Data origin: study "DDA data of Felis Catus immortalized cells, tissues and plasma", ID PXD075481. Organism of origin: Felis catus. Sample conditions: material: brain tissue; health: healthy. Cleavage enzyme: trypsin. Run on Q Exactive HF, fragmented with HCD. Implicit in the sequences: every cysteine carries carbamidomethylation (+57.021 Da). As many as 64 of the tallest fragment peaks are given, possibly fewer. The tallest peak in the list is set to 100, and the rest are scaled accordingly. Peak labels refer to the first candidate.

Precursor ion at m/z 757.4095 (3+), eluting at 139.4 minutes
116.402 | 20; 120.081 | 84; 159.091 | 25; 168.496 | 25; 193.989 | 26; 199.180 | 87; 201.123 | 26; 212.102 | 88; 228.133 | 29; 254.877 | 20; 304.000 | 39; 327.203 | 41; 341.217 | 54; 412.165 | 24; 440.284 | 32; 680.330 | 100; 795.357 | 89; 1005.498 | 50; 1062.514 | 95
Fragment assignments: 680.330: y6; 1062.514: y10; 795.357: y7; 212.102: internal PN; 199.180: a2; 341.217: b3; 1005.498: y9; 440.284: internal LNLV; 228.133: internal LN; 201.123: internal SL
Candidate sequences:
  ILNLVLPNMSLGPIDSSMLSR - probable, 90%
PTMs: none
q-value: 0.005
Protein's organism: Felis catus
Neutral mass: 2269.207 Da